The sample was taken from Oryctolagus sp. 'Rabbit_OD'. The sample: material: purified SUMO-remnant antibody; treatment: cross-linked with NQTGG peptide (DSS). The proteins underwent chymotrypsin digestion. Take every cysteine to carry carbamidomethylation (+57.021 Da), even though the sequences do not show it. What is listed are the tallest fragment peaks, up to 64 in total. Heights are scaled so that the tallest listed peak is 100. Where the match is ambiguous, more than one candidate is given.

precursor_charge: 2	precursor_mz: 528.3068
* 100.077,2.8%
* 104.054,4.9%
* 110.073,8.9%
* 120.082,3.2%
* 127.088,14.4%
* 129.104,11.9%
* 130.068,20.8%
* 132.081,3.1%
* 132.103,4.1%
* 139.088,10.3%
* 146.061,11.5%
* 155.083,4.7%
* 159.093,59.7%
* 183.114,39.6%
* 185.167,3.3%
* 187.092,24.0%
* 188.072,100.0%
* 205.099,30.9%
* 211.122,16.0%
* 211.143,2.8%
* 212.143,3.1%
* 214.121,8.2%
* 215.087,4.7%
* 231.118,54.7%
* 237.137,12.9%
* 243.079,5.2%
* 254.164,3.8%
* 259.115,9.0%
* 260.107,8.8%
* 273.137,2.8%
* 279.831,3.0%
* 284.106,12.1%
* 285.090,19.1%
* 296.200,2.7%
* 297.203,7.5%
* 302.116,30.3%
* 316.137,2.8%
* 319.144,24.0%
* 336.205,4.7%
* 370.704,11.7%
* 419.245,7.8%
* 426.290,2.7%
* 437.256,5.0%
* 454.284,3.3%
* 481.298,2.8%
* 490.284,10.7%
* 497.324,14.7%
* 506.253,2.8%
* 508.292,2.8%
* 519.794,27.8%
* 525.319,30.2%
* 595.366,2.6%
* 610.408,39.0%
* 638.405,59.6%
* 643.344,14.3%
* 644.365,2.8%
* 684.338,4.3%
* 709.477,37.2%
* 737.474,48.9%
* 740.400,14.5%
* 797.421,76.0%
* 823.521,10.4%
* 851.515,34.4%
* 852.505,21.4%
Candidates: {"(+26)-ARVTALVNW": "probable, 85%", "other": "outside chance, 15%"}
Modifications: an acetaldehyde adduct on the N-terminus
Share of listed intensity explained: 44%
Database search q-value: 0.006
Matched peaks:
* 100.077,2.8% none
* 104.054,4.9% none
* 110.073,8.9% none
* 120.082,3.2% none
* 127.088,14.4% none
* 129.104,11.9% none
* 130.068,20.8% none
* 132.081,3.1% none
* 132.103,4.1% none
* 139.088,10.3% none
* 146.061,11.5% none
* 155.083,4.7% none
* 159.093,59.7% Imm-W
* 183.114,39.6% none
* 185.167,3.3% none
* 187.092,24.0% none
* 188.072,100.0% none
* 205.099,30.9% y(1)
* 211.122,16.0% none
* 211.143,2.8% none
* 212.143,3.1% none
* 214.121,8.2% none
* 215.087,4.7% none
* 231.118,54.7% none
* 237.137,12.9% b(2)-NH3
* 243.079,5.2% none
* 254.164,3.8% b(2)
* 259.115,9.0% none
* 260.107,8.8% none
* 273.137,2.8% none
* 279.831,3.0% none
* 284.106,12.1% none
* 285.090,19.1% none
* 296.200,2.7% none
* 297.203,7.5% none
* 302.116,30.3% y(2)-NH3
* 316.137,2.8% none
* 319.144,24.0% y(2)
* 336.205,4.7% b(3)-NH3
* 370.704,11.7% none
* 419.245,7.8% none
* 426.290,2.7% none
* 437.256,5.0% b(4)-NH3
* 454.284,3.3% b(4)
* 481.298,2.8% none
* 490.284,10.7% none
* 497.324,14.7% a(5)
* 506.253,2.8% none
* 508.292,2.8% b(5)-NH3
* 519.794,27.8% precursor-NH3^2+
* 525.319,30.2% b(5)
* 595.366,2.6% none
* 610.408,39.0% a(6)
* 638.405,59.6% b(6)
* 643.344,14.3% none
* 644.365,2.8% none
* 684.338,4.3% none
* 709.477,37.2% a(7)
* 737.474,48.9% b(7)
* 740.400,14.5% none
* 797.421,76.0% none
* 823.521,10.4% a(8)
* 851.515,34.4% b(8)
* 852.505,21.4% none